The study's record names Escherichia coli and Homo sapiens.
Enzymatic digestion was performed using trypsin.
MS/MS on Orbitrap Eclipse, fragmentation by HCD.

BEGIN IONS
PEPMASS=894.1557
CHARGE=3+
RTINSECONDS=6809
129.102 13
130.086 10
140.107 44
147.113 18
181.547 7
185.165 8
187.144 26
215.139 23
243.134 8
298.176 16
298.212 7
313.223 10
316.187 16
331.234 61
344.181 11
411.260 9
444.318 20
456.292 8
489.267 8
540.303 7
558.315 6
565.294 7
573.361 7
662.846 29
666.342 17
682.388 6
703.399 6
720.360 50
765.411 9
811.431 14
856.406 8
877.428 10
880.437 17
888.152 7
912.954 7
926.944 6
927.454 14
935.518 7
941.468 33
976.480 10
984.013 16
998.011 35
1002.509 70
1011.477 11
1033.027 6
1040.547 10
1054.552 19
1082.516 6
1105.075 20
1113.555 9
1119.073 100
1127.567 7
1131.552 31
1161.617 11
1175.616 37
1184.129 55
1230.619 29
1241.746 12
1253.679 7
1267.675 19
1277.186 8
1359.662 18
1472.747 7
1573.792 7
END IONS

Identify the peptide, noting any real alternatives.
IVSRPEELREDDVGTGAGLLEIK[Propionyl]K (very likely, 90%)

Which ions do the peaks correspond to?
129.102  y1-H2O
130.086  y1-NH3
147.113  y1
185.165  a2
215.139  internal-EL-CO
243.134  internal-EL
298.212  internal-IK[Propionyl]
313.223  y2-H2O
331.234  y2
444.318  y3
456.292  b4
573.361  y4
662.846  b11++
682.388  b6
720.360  b12++
811.431  b7
888.152  prec-H2O+++
912.954  b17++
935.518  y17++
941.468  b18++
998.011  b19++
1054.552  b20++
1119.073  b21++
1175.616  b22++
1241.746  y12
1267.675  b23++

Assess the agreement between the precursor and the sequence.
The calculated m/z comes out at 894.1554, for an error of +0.4 ppm.

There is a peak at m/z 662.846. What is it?
m/z 662.846 is assigned as b11++, that is, the first 11 residues (IVSRPEELRED), charge 2+.